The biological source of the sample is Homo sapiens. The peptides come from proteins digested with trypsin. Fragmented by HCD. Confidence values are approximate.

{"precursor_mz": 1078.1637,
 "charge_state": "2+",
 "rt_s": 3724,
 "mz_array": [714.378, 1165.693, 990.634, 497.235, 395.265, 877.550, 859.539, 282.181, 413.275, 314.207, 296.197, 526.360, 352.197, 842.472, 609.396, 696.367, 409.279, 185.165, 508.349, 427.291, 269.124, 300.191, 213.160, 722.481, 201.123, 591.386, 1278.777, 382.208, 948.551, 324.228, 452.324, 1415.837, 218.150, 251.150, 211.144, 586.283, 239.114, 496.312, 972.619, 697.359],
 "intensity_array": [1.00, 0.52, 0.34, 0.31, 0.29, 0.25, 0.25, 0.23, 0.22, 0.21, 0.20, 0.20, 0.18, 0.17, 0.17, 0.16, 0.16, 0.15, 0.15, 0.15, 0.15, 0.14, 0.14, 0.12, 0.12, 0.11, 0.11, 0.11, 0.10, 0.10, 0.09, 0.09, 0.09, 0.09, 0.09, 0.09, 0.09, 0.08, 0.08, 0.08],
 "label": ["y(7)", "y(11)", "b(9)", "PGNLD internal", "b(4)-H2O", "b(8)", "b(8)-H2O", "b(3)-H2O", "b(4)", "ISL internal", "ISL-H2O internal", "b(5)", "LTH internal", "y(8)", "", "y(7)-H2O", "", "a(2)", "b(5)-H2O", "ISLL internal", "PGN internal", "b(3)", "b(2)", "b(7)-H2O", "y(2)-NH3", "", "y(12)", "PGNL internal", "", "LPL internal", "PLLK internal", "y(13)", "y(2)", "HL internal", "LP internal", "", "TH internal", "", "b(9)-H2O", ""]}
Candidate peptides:
  VISLLLTHLPLLKPGNLDAK (0.99)
Modifications: none
Elemental formula: C101H175N25O26
Monoisotopic mass: 2154.3140 Da
Mass error: -0.5 ppm
Explained intensity: 89%
Bonds covered: 10 of 19
Protein: Protein Smaug homolog 1 (SAMD4A, Q9UPU9)
Neutral mass: 2154.313 Da
Order taken from the database: V1-I2, L6-T7, P10-L12, P14-D18, A19-K20